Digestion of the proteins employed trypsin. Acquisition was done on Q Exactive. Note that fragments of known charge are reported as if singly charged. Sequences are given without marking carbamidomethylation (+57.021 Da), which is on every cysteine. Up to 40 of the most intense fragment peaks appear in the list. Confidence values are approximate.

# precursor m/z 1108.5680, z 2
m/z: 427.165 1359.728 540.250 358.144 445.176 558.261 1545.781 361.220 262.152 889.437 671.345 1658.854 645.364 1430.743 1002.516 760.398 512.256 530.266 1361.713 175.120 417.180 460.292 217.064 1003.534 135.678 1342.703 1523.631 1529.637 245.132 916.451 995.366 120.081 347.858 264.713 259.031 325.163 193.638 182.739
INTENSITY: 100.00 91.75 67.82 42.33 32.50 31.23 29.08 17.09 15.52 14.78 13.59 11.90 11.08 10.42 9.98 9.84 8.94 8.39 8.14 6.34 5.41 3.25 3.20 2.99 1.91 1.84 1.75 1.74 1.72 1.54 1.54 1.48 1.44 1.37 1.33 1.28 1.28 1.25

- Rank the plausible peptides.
  (-17.03)-QVM(+15.99)SLIDAPFLLEDNAVVSR
Est. probability: 99%

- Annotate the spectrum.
  y1 +R: 175.120
y2 +S: 262.152
y3 +V: 361.220
y4 +V: 460.292
y6 +NA: 645.364
y7 +D: 760.398
y8 +E: 889.437
y9 +L: 1002.516
y12 +PFL: 1359.728
y14 +DA: 1545.781
b3 +(-17.03)-QVM(+15.99): 358.144
b4 +S: 445.176
b5 +L: 558.261
b6 +I: 671.345
y12-NH3: 1342.703
b4-H2O: 427.165
b5-H2O: 540.250
a4: 417.180
a5: 530.266
imm(F): 120.081

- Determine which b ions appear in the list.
  b3, b4, b5 and b6.

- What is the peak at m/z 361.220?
  The identity of the m/z 361.220 peak is y3: the last 3 residues (VSR), charge 1+.

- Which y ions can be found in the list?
  y1, y2, y3, y4, y6, y7, y8, y9, y12 and y14.